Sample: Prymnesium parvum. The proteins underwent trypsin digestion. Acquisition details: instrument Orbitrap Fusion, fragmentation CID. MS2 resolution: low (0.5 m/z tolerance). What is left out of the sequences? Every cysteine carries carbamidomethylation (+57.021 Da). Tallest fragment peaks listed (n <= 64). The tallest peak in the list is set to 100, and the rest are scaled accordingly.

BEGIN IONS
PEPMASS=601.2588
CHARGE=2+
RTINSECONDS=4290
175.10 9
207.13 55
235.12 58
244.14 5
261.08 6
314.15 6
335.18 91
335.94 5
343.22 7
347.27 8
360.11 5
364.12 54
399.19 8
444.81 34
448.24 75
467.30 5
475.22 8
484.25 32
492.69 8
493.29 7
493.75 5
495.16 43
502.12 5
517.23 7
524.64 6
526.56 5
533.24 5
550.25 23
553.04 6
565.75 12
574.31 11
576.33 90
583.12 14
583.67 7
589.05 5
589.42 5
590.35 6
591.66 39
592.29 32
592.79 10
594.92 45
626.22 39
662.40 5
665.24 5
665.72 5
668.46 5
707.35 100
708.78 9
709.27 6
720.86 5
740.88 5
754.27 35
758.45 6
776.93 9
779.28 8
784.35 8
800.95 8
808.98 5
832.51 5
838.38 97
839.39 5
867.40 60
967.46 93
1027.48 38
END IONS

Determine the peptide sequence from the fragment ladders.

The precursor at m/z 601.2588, charge 2+, has a neutral mass of 1200.503 Da.

y series, C-terminal end first, starting from the mass of water plus a proton (19.018):
y1 175.10: +156.08 = R
y2 335.18: +160.08 = C(+57.02)
y3 448.24: +113.06 = L/I
y4 576.33: +128.09 = K/Q
y5 707.35: +131.02 = M
y6 838.38: +131.03 = M
y7 967.46: +129.08 = E
The last y ion falls 234.05 short of MH+, which corresponds to a gap consistent with A + Y, or F + S, or H + P, or M(+15.99) + S

The b series is read from the N-terminus and starts from a proton (1.007):
b2 235.12: +234.11 = a gap consistent with A + Y, or F + S, or H + P, or M(+15.99) + S
b3 364.12: +129.00 = E
b4 495.16: +131.04 = M
b5 626.22: +131.06 = M
b6 754.27: +128.05 = K/Q
b7 867.40: +113.13 = L/I
b8 1027.48: +160.08 = C(+57.02)
How far from the last b ion to MH+ minus water? 156.02 = R

Putting the steps together: (234.11 Da)EMM(K/Q)LCR. This is not a full sequence. Read L as L or I.

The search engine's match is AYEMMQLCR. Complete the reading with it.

The gap of 234.11 is AY, calculated 234.100.
Peptide mass: 1200.509 Da (calculated).

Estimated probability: 0.99
Labelled peaks: y1 175.10, a2 207.13, b2 235.12, y2 335.18, b3 364.12, y3 448.24, a4 467.30, y7^2 484.25, b4 495.16, y8^2 565.75, y4 576.33, precursor-H2O^2 592.29, b5 626.22, y5 707.35, b6 754.27, y6 838.38, b7 867.40, y7 967.46, b8 1027.48